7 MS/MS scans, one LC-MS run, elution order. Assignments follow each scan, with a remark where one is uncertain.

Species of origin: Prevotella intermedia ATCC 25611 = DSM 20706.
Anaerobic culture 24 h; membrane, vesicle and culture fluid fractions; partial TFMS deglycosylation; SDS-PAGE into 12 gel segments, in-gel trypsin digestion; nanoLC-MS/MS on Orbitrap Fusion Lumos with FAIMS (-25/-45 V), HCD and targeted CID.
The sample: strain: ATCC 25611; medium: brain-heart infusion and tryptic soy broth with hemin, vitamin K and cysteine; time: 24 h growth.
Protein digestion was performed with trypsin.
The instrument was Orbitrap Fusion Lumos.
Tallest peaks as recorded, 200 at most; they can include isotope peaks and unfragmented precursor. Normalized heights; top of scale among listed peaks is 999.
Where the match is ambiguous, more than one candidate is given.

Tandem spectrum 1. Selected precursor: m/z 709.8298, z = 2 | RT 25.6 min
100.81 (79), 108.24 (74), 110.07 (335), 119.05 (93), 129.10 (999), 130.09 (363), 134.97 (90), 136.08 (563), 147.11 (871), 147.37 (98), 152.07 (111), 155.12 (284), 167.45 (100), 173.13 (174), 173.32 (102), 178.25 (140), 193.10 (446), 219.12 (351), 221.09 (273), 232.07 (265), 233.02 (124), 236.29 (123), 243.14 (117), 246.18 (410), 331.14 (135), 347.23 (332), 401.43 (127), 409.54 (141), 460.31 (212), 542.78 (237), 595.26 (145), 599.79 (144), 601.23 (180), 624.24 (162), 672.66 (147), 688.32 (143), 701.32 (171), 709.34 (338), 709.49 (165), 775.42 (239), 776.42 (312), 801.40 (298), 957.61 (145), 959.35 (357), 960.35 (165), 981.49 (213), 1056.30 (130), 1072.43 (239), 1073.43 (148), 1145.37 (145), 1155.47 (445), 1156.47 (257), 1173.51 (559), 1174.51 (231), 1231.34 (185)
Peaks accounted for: [(110.07, "imm(H)"), (129.10, "y1-H2O"), (130.09, "y1-NH3"), (136.08, "imm(Y)"), (147.11, "y1"), (193.10, "a2"), (221.09, "b2"), (246.18, "y2"), (347.23, "y3"), (460.31, "y4"), (599.79, "y11^2+"), (701.32, "parent-NH3^2+"), (775.42, "y7"), (959.35, "b9"), (960.35, "b9 13C"), (1072.43, "b10"), (1073.43, "b10 13C"), (1155.47, "b11-H2O"), (1156.47, "b11-H2O 13C")]
What it could be: {"GYDGNHGE[Methyl]DITVK": "more likely than not, 70%", "GYDGNHGED[Methyl]ITVK": "less likely, 15%"}

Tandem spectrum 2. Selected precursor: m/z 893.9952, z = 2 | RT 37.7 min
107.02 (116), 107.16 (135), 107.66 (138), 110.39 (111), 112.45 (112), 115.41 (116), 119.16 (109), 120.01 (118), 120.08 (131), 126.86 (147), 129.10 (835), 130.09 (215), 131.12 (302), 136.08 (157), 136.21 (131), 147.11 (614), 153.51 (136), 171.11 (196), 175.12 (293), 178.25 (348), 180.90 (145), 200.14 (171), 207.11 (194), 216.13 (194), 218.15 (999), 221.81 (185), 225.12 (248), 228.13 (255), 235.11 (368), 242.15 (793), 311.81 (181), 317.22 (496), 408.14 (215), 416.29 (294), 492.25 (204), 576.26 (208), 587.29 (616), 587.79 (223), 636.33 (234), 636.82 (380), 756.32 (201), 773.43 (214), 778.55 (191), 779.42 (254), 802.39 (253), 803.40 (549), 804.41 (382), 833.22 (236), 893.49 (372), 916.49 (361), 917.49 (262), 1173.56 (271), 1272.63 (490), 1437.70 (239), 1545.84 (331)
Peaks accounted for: [(129.10, "y1-H2O"), (130.09, "y1-NH3"), (147.11, "y1"), (171.11, "internal-VA"), (200.14, "y2-H2O"), (216.13, "internal-SK"), (218.15, "y2"), (225.12, "b2-NH3"), (242.15, "b2"), (317.22, "y3"), (416.29, "y4"), (587.29, "b10^2+"), (587.79, "b10^2+ 13C"), (636.82, "b11^2+"), (773.43, "y14^2+"), (802.39, "b7"), (1173.56, "b10"), (1272.63, "b11"), (1545.84, "y14")]
What it could be: {"LQTDSKELQ[Deamidated]EVVVVAK": "highly likely, 95%"}
Modified residues: deamidation on Q9; Matched intensity: 50%

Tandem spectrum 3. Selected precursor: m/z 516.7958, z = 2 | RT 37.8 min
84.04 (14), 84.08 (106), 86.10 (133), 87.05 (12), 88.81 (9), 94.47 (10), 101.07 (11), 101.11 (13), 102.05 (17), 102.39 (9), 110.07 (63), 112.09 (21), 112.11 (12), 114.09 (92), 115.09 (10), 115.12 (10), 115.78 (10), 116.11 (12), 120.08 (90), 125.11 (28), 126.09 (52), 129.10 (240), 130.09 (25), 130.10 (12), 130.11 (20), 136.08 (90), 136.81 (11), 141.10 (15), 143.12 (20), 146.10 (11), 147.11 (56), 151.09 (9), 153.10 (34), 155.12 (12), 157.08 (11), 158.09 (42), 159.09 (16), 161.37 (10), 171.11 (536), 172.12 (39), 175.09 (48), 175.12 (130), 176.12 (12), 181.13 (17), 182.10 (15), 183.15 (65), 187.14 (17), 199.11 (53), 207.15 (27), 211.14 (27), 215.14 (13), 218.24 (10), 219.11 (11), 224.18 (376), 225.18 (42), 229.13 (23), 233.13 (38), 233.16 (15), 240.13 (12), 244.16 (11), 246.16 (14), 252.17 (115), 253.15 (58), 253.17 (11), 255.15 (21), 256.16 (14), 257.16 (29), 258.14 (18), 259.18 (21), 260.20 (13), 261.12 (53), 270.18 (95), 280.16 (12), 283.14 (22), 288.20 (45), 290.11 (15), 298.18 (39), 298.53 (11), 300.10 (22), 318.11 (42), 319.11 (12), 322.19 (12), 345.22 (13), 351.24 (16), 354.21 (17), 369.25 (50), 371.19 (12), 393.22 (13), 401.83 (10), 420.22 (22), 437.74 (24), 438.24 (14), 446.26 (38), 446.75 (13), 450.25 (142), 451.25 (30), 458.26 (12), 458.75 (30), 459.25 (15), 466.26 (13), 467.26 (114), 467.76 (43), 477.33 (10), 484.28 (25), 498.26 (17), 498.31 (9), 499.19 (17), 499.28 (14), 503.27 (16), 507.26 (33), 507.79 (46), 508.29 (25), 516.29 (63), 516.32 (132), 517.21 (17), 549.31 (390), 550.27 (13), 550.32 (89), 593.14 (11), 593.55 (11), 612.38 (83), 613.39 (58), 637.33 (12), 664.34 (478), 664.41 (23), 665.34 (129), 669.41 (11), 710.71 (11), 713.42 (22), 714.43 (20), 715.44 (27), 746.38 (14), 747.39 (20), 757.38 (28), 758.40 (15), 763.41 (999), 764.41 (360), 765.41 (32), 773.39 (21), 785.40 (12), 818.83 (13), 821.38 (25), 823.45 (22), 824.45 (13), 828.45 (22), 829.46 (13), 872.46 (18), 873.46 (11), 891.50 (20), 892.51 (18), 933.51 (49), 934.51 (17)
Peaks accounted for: [(84.08, "imm(K-NH3)"), (101.11, "imm(K)"), (112.09, "imm(R-NH3)"), (114.09, "a1"), (120.08, "imm(F)"), (158.09, "y1-NH3"), (175.12, "y1"), (176.12, "y1 13C"), (219.11, "internal-FA"), (229.13, "y2-NH3"), (246.16, "y2"), (252.17, "b2-H2O"), (253.15, "b2-NH3"), (253.17, "b2-H2O 13C"), (270.18, "b2"), (351.24, "b3-H2O"), (369.25, "b3"), (371.19, "internal-VDVG"), (393.22, "y3"), (437.74, "y8-NH3^2+"), (438.24, "y8-NH3^2+ 13C"), (446.26, "y8^2+"), (446.75, "y8^2+ 13C"), (450.25, "y4"), (451.25, "y4 13C"), (466.26, "b4-H2O"), (484.28, "b4"), (507.79, "parent-H2O^2+"), (508.29, "parent-H2O^2+ 13C"), (549.31, "y5"), (550.32, "y5 13C"), (664.34, "y6"), (665.34, "y6 13C"), (746.38, "y7-NH3"), (763.41, "y7"), (764.41, "y7 13C"), (765.41, "y7 13C2"), (891.50, "y8"), (892.51, "y8 13C")]
What it could be: {"[Acetyl]-VKVDVGFAR": "more likely than not, 80%"}

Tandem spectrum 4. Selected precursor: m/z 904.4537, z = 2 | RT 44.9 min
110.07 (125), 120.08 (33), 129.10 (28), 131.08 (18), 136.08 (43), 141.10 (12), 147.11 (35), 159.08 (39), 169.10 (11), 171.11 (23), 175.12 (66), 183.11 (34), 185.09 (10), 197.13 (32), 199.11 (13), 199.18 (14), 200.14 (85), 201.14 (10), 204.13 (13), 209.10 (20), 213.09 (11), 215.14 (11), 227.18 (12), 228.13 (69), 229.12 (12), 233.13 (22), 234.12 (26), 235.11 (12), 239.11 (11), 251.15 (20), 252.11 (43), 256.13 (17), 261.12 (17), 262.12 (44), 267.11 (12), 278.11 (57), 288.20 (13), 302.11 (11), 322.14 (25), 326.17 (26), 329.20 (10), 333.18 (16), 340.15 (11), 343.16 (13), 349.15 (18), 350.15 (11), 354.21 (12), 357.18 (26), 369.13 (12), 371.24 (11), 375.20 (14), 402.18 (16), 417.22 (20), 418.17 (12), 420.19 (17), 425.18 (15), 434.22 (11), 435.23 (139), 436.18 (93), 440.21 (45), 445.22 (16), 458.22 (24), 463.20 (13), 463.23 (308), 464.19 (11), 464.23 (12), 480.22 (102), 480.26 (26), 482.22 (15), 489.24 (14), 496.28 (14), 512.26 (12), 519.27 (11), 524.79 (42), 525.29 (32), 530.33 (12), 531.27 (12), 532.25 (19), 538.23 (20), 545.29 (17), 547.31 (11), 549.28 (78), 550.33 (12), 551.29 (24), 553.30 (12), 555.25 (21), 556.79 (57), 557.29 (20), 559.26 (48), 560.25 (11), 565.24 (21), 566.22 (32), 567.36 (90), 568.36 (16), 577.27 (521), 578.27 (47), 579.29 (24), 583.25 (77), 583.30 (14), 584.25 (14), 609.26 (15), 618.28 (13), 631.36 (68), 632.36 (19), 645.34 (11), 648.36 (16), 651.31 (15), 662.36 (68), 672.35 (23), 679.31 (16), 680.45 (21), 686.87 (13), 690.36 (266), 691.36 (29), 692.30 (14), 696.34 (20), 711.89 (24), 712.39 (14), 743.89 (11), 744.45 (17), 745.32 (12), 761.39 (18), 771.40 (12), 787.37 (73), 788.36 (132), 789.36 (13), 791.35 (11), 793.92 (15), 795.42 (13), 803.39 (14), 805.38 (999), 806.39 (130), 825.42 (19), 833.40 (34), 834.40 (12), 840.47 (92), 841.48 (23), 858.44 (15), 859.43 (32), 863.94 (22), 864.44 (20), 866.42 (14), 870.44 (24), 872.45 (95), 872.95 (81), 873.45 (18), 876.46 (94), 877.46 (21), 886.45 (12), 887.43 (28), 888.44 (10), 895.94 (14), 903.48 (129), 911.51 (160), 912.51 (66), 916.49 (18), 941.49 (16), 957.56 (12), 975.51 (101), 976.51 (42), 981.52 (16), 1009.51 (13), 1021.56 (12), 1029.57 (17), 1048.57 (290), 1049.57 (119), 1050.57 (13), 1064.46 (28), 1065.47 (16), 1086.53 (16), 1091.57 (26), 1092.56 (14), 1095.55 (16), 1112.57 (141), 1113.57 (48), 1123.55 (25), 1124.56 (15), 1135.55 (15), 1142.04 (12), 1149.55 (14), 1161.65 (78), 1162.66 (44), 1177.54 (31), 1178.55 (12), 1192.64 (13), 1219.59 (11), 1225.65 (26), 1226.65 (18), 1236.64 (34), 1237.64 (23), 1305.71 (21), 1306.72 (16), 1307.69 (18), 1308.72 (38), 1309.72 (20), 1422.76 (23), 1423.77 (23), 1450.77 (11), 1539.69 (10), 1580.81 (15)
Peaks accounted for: none
What it could be: no confident match

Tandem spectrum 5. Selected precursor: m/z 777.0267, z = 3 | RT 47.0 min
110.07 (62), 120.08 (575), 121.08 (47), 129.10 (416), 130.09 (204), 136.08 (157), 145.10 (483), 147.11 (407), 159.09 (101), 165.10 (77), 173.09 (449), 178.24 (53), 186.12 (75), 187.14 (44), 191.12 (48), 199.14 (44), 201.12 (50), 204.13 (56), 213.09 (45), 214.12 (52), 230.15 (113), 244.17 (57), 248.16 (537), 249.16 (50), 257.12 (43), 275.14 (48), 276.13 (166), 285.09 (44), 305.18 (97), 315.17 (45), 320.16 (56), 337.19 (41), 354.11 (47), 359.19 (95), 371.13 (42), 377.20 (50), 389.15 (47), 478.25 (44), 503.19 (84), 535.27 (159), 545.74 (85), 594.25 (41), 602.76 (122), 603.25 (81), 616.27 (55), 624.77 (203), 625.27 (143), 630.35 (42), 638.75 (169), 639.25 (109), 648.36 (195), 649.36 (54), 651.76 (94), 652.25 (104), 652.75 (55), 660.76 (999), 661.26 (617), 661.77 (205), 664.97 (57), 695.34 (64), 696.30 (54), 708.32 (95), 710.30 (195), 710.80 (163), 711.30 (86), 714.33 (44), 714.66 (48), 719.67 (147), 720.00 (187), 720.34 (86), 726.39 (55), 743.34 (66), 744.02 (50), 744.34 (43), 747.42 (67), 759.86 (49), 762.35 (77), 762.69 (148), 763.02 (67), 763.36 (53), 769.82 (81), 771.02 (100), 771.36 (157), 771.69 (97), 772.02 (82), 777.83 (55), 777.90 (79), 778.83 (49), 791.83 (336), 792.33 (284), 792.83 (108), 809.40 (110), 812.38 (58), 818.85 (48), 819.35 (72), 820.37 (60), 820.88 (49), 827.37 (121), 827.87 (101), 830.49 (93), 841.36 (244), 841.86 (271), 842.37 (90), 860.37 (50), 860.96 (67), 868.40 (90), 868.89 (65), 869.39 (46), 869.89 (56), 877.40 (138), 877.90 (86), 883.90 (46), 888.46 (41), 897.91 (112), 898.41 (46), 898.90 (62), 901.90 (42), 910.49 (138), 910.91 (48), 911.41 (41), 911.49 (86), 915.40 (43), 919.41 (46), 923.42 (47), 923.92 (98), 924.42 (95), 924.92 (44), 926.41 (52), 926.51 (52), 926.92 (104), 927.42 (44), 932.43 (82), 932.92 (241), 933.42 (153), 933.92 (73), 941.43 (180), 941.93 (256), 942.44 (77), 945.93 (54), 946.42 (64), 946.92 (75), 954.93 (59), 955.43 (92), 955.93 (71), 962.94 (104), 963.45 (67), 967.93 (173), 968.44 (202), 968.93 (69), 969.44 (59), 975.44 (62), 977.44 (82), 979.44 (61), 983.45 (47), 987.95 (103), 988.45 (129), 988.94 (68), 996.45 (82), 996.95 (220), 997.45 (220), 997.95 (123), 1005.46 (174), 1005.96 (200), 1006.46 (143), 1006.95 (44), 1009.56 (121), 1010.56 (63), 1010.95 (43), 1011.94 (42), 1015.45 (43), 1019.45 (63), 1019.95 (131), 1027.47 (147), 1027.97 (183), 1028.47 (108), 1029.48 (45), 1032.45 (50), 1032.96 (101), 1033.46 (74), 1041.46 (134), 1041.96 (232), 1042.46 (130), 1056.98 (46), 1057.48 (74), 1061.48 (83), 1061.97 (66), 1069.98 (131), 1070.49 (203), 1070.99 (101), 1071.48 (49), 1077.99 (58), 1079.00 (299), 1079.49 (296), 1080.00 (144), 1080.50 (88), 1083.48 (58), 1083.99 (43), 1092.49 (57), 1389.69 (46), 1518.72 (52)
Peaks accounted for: [(120.08, "imm(F)"), (121.08, "imm(F) 13C"), (129.10, "y1-H2O"), (130.09, "y1-NH3"), (136.08, "imm(Y)"), (145.10, "a2"), (147.11, "y1"), (173.09, "b2"), (201.12, "internal-LS"), (230.15, "y2-H2O"), (248.16, "y2"), (249.16, "y2 13C"), (257.12, "internal-QQ"), (276.13, "internal-FQ"), (315.17, "internal-NLS"), (320.16, "b3"), (359.19, "y3-H2O"), (377.20, "y3"), (478.25, "y4"), (535.27, "y5"), (630.35, "y6-H2O"), (648.36, "y6"), (649.36, "y6 13C"), (719.67, "y18^3+"), (720.00, "y18^3+ 13C"), (720.34, "y18^3+ 13C2"), (743.34, "y19^3+"), (747.42, "y7"), (771.02, "parent-H2O^3+"), (771.36, "parent-H2O^3+ 13C"), (771.69, "parent-H2O^3+ 13C2"), (772.02, "parent-H2O^3+ 13C3"), (820.37, "y14^2+"), (820.88, "y14^2+ 13C"), (868.40, "y15-H2O^2+"), (868.89, "y15-NH3^2+"), (869.39, "y15-NH3^2+ 13C"), (869.89, "y15-NH3^2+ 13C2"), (877.40, "y15^2+"), (877.90, "y15^2+ 13C"), (910.49, "y8"), (911.49, "y8 13C"), (932.43, "y16-H2O^2+"), (932.92, "y16-NH3^2+"), (933.42, "y16-NH3^2+ 13C"), (933.92, "y16-NH3^2+ 13C2"), (941.43, "y16^2+"), (941.93, "y16^2+ 13C"), (942.44, "y16^2+ 13C2"), (996.45, "y17-H2O^2+"), (996.95, "y17-NH3^2+"), (997.45, "y17-NH3^2+ 13C"), (997.95, "y17-NH3^2+ 13C2"), (1005.46, "y17^2+"), (1005.96, "y17^2+ 13C"), (1006.46, "y17^2+ 13C2"), (1006.95, "y17^2+ 13C3"), (1009.56, "y9"), (1010.56, "y9 13C"), (1069.98, "y18-H2O^2+"), (1070.49, "y18-NH3^2+"), (1070.99, "y18-NH3^2+ 13C"), (1071.48, "y18-NH3^2+ 13C2"), (1079.00, "y18^2+"), (1079.49, "y18^2+ 13C"), (1080.00, "y18^2+ 13C2"), (1080.50, "y18^2+ 13C3")]
What it could be: {"TAFQQNYNLSDVYVLGTETK, carrying a calcium ion in place of two protons (+37.947 Da) at an undetermined site": "highly likely, 90%"}
Organism: Prevotella intermedia

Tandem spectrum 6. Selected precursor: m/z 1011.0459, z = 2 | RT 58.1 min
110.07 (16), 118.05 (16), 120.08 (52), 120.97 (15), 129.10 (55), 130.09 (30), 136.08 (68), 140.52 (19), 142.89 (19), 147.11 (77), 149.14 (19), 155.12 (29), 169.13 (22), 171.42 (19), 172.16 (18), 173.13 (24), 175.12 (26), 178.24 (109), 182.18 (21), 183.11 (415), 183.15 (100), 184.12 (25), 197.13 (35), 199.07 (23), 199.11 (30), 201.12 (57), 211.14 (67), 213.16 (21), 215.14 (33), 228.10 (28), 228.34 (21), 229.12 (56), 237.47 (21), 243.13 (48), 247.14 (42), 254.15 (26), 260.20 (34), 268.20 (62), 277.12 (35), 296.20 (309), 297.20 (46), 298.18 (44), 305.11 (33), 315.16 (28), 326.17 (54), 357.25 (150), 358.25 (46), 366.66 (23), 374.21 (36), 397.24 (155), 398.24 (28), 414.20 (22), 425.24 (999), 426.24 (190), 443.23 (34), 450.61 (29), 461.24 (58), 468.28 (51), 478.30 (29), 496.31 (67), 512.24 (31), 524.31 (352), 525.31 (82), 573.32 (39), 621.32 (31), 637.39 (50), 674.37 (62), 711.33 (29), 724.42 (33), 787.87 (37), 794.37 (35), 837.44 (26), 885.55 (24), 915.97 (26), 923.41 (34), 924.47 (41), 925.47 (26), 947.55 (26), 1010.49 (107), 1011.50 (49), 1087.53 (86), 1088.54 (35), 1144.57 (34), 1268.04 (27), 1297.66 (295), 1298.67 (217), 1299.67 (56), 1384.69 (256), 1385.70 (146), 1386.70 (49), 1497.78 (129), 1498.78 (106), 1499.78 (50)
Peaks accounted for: [(129.10, "y1-H2O"), (130.09, "y1-NH3"), (136.08, "imm(Y)"), (147.11, "y1"), (155.12, "a2"), (173.13, "internal-LS-CO"), (183.11, "b2"), (183.15, "internal-PI-CO"), (184.12, "b2 13C"), (201.12, "internal-LS"), (211.14, "internal-PI"), (213.16, "internal-VL"), (215.14, "internal-IE-CO"), (229.12, "internal-EV"), (243.13, "internal-IE"), (260.20, "y2"), (268.20, "a3"), (296.20, "b3"), (297.20, "b3 13C"), (298.18, "internal-LSP"), (357.25, "y3"), (358.25, "y3 13C"), (374.21, "internal-PIY"), (397.24, "a4"), (398.24, "a4 13C"), (425.24, "b4"), (426.24, "b4 13C"), (461.24, "internal-SPIY"), (468.28, "y4-H2O"), (496.31, "a5"), (524.31, "b5"), (525.31, "b5 13C"), (573.32, "y5"), (637.39, "b6"), (674.37, "y6"), (724.42, "b7"), (837.44, "y7"), (924.47, "y8"), (925.47, "y8 13C"), (1087.53, "y9"), (1088.54, "y9 13C"), (1297.66, "y11"), (1298.67, "y11 13C"), (1299.67, "y11 13C2"), (1384.69, "y12"), (1385.70, "y12 13C"), (1386.70, "y12 13C2"), (1497.78, "y13"), (1498.78, "y13 13C"), (1499.78, "y13 13C2")]
What it could be: {"[Delta:H(2)C(2)]-VGIEVLSPIYSYTSEPIK": "highly likely, 90%"}
Modified residues: an acetaldehyde adduct on the N-terminus; Matched intensity: 80%

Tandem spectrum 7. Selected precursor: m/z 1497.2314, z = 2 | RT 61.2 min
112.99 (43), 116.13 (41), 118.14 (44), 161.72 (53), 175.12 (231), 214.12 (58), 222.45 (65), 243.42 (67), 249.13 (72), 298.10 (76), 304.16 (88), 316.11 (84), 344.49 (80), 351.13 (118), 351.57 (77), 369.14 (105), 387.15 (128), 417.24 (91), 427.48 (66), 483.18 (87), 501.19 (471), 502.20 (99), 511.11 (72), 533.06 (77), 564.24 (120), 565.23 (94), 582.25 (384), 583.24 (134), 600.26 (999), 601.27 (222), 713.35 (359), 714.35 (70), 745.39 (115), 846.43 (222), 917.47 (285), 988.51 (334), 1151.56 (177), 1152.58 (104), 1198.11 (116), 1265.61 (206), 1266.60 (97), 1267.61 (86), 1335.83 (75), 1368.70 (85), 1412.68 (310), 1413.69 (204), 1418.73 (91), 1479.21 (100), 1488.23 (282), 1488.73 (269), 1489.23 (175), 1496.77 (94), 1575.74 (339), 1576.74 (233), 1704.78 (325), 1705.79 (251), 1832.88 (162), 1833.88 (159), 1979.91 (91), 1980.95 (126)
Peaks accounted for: [(175.12, "y1"), (214.12, "internal-NV"), (298.10, "b3-H2O"), (304.16, "y2"), (316.11, "b3"), (369.14, "b4-H2O"), (387.15, "b4"), (417.24, "y3"), (483.18, "b5-H2O"), (501.19, "b5"), (502.20, "b5 13C"), (582.25, "b6-H2O"), (583.24, "b6-NH3"), (600.26, "b6"), (601.27, "b6 13C"), (713.35, "b7"), (714.35, "b7 13C"), (745.39, "y6"), (846.43, "y7"), (917.47, "y8"), (988.51, "y9"), (1151.56, "y10"), (1152.58, "y10 13C"), (1265.61, "y11"), (1412.68, "y12"), (1413.69, "y12 13C"), (1418.73, "b13"), (1488.23, "parent-H2O^2+"), (1488.73, "parent-H2O^2+ 13C"), (1489.23, "parent-H2O^2+ 13C2"), (1575.74, "y13"), (1576.74, "y13 13C"), (1704.78, "y14"), (1705.79, "y14 13C"), (1832.88, "y15"), (1833.88, "y15 13C")]
What it could be: {"[Acetyl]-ESGANVLLTSFKEYFNYAATAQEIER": "highly likely, 90%"}
Modified residues: acetylation on the N-terminus; Matched intensity: 80%